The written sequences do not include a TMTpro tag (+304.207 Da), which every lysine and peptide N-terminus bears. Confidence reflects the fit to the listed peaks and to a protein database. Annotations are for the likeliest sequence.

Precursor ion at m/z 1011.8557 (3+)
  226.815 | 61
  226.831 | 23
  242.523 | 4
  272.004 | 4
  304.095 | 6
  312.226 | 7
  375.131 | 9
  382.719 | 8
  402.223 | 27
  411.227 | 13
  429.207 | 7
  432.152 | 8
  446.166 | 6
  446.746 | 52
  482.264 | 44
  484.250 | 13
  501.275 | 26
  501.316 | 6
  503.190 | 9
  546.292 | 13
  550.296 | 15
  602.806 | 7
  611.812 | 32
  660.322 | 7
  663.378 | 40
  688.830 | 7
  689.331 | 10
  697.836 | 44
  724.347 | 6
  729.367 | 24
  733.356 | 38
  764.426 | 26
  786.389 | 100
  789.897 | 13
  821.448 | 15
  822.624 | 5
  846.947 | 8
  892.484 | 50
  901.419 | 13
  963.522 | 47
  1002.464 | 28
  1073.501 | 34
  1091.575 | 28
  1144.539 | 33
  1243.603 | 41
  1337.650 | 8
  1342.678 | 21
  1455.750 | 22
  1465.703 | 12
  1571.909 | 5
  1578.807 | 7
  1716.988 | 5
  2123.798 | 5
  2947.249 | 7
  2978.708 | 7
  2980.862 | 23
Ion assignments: 501.275 is y4+; 729.367 is y6+ +PM; 786.389 is y7+ +G; 901.419 is y8+ +D; 1002.464 is y9+ +T; 1073.501 is y10+ +A; 1144.539 is y11+ +A; 1243.603 is y12+ +V; 1342.678 is y13+ +V; 1455.750 is y14+ +L; 550.296 is b2+ +NM; 663.378 is b3+ +I; 764.426 is b4+ +T; 821.448 is b5+ +G; 892.484 is b6+ +A; 963.522 is b7+ +A; 1091.575 is b8+ +Q; 1337.650 is b10+ +MD; 1465.703 is b12+ +GA; 484.250 is y4-NH3+; 304.095 is int MDG; 312.226 is int LVV; 375.131 is int QMD; 432.152 is int QMDG; 446.166 is int AQMD
Interpretation: NMITGAAQMDGAILVVAATDGPMPQTR
Match probability: 99%
Other possibilities: none close
Mods: only the fixed ones
Molecular formula: C122[13C]7H218N34[15N]2O41S3
Error: +1.1 ppm
Bonds covered: 19 of 26
Observed mass: 3032.545 Da
Order taken from the database: N1-M2, M9-D10, G11-A12, P22-M23, P24-R27

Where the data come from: The protein sample was treated with trypsin for digestion. The mass spectrometer was Orbitrap Fusion Lumos.